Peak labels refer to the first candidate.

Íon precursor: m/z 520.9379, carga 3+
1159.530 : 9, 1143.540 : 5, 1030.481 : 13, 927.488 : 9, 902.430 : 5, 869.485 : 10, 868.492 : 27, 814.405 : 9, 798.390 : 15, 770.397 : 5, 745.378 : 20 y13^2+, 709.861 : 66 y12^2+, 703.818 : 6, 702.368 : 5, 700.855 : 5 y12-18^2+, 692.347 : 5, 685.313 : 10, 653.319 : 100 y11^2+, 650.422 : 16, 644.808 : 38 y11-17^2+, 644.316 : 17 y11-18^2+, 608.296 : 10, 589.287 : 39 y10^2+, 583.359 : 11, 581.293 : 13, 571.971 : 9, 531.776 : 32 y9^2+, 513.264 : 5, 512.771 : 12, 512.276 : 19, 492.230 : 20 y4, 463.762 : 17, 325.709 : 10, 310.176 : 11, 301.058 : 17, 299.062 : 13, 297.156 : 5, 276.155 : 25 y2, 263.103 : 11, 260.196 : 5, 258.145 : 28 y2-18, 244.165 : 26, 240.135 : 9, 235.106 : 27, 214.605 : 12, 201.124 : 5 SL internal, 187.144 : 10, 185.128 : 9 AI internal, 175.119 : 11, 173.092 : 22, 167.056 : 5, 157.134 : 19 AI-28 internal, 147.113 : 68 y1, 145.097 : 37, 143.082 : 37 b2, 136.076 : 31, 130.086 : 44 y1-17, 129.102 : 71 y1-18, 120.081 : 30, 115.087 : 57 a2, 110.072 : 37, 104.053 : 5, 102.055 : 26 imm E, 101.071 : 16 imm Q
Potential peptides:
1) AAIQDDRSLVSEEK	fairly confident
Modifications: none | Elemental formula: C64H109N19O26 | Monoisotopic mass: 1559.7791 Da | Cleavages seen: 8 of 13 | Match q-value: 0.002 | From protein: Kinesin-like protein KIF3C (Kif3c, O35066) | Protein's organism: Mus musculus | Neutral mass: 1559.792 Da

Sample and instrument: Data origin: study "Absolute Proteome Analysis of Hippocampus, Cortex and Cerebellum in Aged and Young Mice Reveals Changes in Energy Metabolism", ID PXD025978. Taxonomy: Mus musculus. Sample conditions: strain: C57BL/10J; extract: SDS lysate, MED FASP LysC and trypsin digest. Proteins were subjected to digestion with trypsin. Which instrument and fragmentation? Q Exactive HF and HCD.